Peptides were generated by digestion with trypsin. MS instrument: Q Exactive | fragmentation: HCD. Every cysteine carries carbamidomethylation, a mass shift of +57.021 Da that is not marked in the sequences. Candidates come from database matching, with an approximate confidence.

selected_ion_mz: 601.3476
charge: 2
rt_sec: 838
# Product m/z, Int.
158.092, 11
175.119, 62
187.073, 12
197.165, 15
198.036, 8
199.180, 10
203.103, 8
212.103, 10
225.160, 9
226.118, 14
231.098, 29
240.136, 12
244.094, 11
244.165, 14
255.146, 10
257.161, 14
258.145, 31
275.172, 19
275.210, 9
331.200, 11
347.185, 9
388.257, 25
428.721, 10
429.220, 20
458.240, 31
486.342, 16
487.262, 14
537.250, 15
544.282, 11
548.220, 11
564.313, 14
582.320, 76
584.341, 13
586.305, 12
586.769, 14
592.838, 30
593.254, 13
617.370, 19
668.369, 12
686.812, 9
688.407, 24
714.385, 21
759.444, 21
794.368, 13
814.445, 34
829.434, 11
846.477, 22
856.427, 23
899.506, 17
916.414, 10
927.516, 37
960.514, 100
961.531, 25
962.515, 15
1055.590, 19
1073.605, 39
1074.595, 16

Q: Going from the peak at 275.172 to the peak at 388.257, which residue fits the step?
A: The gap is 113.085, which matches leucine or isoleucine (L/I), residue mass 113.084.

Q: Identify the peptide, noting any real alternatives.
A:
1. KINSAATQLQK (prob. 99%)

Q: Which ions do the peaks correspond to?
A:
- y2+, 275.172
- y3+, 388.257
- y5+, 617.370
- y6+, 688.407
- y7+, 759.444
- y8+, 846.477
- y9+, 960.514
- y10+, 1073.605
- b8+, 814.445
- b9+, 927.516
- b10+, 1055.590
- y2-H2O+, 257.161
- y2-NH3+, 258.145
- y8-NH3+, 829.434
- b2-NH3+, 225.160
- b7-H2O+, 668.369
- parent-NH3++, 592.838

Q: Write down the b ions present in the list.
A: b8, b9 and b10.